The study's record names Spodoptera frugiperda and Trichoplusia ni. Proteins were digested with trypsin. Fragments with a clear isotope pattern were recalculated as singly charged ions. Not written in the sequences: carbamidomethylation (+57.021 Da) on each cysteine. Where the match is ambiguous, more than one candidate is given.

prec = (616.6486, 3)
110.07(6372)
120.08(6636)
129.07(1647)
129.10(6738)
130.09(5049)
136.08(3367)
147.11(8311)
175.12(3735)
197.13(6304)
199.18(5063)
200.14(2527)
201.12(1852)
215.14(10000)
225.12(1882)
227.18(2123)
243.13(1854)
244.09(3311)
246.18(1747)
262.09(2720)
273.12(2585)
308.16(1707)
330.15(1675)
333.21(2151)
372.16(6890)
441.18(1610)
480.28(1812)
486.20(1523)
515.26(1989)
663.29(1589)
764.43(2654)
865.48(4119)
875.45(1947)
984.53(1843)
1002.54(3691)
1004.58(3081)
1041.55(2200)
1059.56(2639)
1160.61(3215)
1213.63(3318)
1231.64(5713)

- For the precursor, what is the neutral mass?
  Mass (neutral) 1846.924 Da, computed as (m/z − 1.00728) × 3.

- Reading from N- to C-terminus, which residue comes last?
  K (lysine).

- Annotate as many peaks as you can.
  147.11: y1+
246.18: y2+
333.21: y3+
480.28: y4+
764.43: y7+
865.48: y8+
1002.54: y9+
1059.56: y10+
1160.61: y11+
1231.64: y12+
243.13: b2+
129.10: y1-H2O+
130.09: y1-NH3+
984.53: y9-H2O+
1041.55: y10-H2O+
1213.63: y12-H2O+
225.12: b2-H2O+
372.16: b3-H2O+
215.14: a2+
262.09: int M[Oxidation]N
273.12: int TGN
110.07: immonium H
120.08: immonium F

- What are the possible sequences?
  ELM[Oxidation]NIATGHTGNIFSVK, probability 0.99

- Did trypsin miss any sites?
  Zero.

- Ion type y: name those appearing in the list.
  y1, y2, y3, y4, y7, y8, y9, y10, y11 and y12.

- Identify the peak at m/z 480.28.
  m/z: 480.28 | Ion: y4+ | Description: the last 4 residues (FSVK), charge 1+

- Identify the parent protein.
  WD and tetratricopeptide repeats protein 1 isoform X1 (LOC118276372, A0A9R0ECJ9, Spodoptera frugiperda), residues 87 to 103.